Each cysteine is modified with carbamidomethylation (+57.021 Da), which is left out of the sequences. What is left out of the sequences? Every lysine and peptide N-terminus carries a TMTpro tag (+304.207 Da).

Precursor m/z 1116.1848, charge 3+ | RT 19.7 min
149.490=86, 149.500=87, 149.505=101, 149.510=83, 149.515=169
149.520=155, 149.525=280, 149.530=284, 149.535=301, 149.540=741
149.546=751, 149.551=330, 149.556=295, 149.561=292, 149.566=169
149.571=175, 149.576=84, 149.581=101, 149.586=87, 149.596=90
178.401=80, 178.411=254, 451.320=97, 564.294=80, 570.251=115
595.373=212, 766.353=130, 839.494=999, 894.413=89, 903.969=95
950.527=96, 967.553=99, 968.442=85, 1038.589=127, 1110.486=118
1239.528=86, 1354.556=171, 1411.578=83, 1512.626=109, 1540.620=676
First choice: SGDSDQTDEDGEPGSEAQAQAQPFGSK
Probability correct: 0.99
Other possibilities: none found
Mods: only the fixed ones | Molecular formula: C125[13C]14H214N34[15N]4O57 | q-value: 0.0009 | Protein: Melanophilin (MLPH, Q9BV36) | Protein positions: 159-185 | Species: Homo sapiens | Residues whose order the peaks leave open: S1-D3, S4-D5, T7-D8, P13-Q20, P23-F24, G25-S26
What each peak is: 839.494 = y5, 1540.620 = b12, 595.373 = y3, 1354.556 = b10, 766.353 = b5, 1038.589 = y7, 1110.486 = b8, 570.251 = internal PGSEAQ, 1512.626 = a12, 967.553 = y6, 451.320 = y1, 950.527 = y6-NH3, 903.969 = y15 2+, 894.413 = b6, 1239.528 = b9, 1411.578 = b11, 564.294 = b3

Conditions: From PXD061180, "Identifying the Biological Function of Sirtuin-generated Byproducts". The sample derives from Homo sapiens. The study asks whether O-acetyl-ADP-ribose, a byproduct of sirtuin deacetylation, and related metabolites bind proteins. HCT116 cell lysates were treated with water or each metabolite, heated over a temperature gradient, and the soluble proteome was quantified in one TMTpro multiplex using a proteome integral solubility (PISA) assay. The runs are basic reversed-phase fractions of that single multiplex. Sample details: strain: HCT116; material: cell lysate; extract: soluble fraction after 48-58 °C heat gradient; multiplexed treatments: water control, O-acetyl-ADP-ribose, ADP-ribose, nicotinamide, NAD, AMP (1 mM each). Proteins were cut into peptides with trypsin. The instrument was Orbitrap Fusion Lumos, and the fragmentation method was HCD.